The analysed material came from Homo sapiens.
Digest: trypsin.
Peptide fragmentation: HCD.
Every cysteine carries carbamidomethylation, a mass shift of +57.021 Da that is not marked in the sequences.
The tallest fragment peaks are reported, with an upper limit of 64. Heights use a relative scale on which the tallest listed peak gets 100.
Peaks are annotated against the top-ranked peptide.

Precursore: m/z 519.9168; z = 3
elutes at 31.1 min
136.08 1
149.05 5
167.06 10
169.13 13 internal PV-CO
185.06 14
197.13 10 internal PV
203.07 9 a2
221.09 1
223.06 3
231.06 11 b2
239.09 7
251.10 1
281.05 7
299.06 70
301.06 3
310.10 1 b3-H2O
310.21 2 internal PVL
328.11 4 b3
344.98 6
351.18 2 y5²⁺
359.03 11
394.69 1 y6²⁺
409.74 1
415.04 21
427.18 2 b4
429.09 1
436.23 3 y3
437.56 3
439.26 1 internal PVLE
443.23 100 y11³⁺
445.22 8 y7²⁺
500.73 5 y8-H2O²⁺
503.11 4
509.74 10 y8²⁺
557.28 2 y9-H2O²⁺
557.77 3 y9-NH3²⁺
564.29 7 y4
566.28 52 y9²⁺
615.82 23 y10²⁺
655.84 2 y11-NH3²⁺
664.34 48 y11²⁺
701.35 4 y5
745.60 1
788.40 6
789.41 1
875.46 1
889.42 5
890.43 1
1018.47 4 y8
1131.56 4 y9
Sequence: DDPVLETSHQNFR (99%)
Modified residues: none | Chemical formula: C66H100N20O24 | Theoretical neutral mass: 1556.7219 Da | Precursor error: +4.3 ppm | Matched intensity: 64% | Bonds covered: 9 of 12